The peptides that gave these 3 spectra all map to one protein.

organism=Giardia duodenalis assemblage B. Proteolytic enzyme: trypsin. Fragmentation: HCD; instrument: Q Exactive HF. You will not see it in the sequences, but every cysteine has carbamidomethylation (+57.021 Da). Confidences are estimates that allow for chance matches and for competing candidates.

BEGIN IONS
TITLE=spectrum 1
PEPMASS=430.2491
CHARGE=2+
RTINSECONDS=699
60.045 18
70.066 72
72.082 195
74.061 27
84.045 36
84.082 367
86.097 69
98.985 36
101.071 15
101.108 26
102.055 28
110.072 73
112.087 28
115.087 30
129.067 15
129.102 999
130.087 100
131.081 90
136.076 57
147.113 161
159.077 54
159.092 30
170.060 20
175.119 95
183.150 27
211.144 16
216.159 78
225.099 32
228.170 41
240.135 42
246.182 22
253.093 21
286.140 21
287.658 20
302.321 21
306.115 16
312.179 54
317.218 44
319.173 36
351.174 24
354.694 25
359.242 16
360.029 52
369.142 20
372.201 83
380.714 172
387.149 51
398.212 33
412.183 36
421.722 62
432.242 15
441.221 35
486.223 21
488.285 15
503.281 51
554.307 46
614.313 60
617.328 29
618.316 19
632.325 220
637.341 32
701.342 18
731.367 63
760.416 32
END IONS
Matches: {"VKEADAVK": 0.99}
Fragment annotation: V immonium (72.082) | E-H2O immonium (84.045) | K-NH3 immonium (84.082) | K immonium (101.108) | E immonium (102.055) | y1-H2O (129.102) | y1-NH3 (130.087) | y1 (147.113) | b2-NH3 (211.144) | b2 (228.170) | y2 (246.182) | int. DAV (286.140) | y3 (317.218) | y7-NH3^2+ (372.201) | y7^2+ (380.714) | int. EADA (387.149) | y4 (432.242) | y5 (503.281) | b6 (614.313) | y6 (632.325) | y7 (760.416)

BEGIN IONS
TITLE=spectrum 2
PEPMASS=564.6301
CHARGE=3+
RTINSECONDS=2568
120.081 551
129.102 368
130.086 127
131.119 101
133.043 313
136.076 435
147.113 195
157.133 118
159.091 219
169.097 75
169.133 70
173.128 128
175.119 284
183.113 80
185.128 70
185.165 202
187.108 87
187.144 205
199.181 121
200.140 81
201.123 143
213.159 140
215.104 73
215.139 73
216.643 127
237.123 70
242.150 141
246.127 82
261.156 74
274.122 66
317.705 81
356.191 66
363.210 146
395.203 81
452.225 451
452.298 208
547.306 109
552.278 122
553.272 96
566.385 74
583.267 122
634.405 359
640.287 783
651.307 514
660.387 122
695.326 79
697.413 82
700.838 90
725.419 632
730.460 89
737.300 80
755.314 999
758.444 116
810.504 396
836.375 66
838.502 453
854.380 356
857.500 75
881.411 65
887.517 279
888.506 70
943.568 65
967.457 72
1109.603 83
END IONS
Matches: {"RPVVLCIVDGMGYGR": 0.99}
Fragment annotation: C(cam) immonium (133.043) | Y immonium (136.076) | y1 (175.119) | int. VL-CO (185.165) | int. VD-CO (187.108) | int. VL (213.159) | int. VD (215.104) | int. LC-CO (246.127) | int. LC (274.122) | b6^2+ (363.210) | y3 (395.203) | y4 (452.225) | b4 (452.298) | y5 (583.267) | y6 (640.287) | a6 (697.413) | b6 (725.419) | y7-H2O (737.300) | y7 (755.314) | a7 (810.504) | y8-H2O (836.375) | b7 (838.502) | y8 (854.380) | y9 (967.457) | b10 (1109.603)

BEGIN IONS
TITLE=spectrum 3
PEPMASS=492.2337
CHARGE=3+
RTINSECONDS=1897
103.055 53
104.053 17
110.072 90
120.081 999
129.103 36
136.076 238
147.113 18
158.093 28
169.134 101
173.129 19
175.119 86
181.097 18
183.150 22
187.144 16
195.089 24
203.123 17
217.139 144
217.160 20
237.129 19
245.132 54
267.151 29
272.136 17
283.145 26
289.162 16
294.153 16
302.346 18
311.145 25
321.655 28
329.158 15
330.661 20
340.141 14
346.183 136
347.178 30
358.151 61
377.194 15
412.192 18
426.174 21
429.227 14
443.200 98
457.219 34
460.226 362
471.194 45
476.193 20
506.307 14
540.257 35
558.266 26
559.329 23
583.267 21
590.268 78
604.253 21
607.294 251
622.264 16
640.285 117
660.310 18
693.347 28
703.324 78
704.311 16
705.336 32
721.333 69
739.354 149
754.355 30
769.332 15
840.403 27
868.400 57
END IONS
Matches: {"YGHVTYFFNGNR": 0.99}
Fragment annotation: H immonium (110.072) | F immonium (120.081) | Y immonium (136.076) | y1-NH3 (158.093) | y1 (175.119) | int. GH (195.089) | y2-NH3 (272.136) | y2 (289.162) | y3-NH3 (329.158) | b3-H2O (340.141) | y3 (346.183) | b3 (358.151) | a4 (429.227) | y4-NH3 (443.200) | b4 (457.219) | y4 (460.226) | b5-H2O (540.257) | b5 (558.266) | y5-NH3 (590.268) | y5 (607.294) | b6-H2O (703.324) | b6 (721.333) | y6 (754.355) | a7 (840.403) | b7 (868.400)

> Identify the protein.
phosphoglycerate mutase (2,3-diphosphoglycerate-independent) (QR46_1894, A0A132NVG4).

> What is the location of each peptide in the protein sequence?
RPVVLCIVDGMGYGR (19-33), VKEADAVK (34-41), YGHVTYFFNGNR (394-405).

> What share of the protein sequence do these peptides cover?
6% coverage, from 35 of 590 residues.